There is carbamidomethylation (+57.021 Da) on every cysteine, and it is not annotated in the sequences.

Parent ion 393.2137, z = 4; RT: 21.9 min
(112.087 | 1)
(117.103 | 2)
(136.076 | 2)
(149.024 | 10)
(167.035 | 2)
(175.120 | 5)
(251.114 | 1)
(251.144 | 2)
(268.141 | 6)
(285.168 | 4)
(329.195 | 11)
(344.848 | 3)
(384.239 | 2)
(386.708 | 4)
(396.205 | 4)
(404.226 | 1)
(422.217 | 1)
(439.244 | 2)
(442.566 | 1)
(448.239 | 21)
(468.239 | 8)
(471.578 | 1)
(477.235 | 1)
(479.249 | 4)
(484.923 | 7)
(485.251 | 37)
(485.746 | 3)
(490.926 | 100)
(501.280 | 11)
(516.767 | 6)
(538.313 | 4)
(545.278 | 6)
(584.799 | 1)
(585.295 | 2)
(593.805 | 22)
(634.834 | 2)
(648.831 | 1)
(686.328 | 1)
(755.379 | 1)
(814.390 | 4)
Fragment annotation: 175.120 [y1 +R] | 404.226 [y4 +GTA] | 501.280 [y5 +P] | 251.144 [y5(2+)] | 329.195 [y6(2+) +R] | 386.708 [y7(2+) +D] | 468.239 [y8(2+) +Y] | 516.767 [y9(2+) +P] | 344.848 [y9(3+)] | 545.278 [y10(2+) +G] | 593.805 [y11(2+) +P] | 396.205 [y11(3+)] | 448.239 [y12(3+) +R] | 490.926 [y13(3+) +Q] | 384.239 [b3 +VQR] | 538.313 [b5 +PG] | 755.379 [y7-NH3] | 584.799 [y11-H2O(2+)] | 585.295 [y11-NH3(2+)] | 285.168 [internal QR] | 439.244 [internal QRPG] | 686.328 [internal PGPYDR] | 112.087 [immonium R-NH3] | 136.076 [immonium Y]
Leading candidate: VQRPGPYDRPGTAR
Estimated confidence: confident
Runners-up: none in contention
Modified residues: none
Calculated mass: 1568.8172 Da
Error: +5.4 ppm
Matched intensity: 72%
From protein: Heterogeneous nuclear ribonucleoprotein F (HNRNPF, P52597)
Protein's organism: Homo sapiens
Precursor neutral mass: 1568.826 Da
Order not fixed by the main ion series: G11-A13

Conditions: Origin (species): Homo sapiens. Note that fragmentation was by HCD.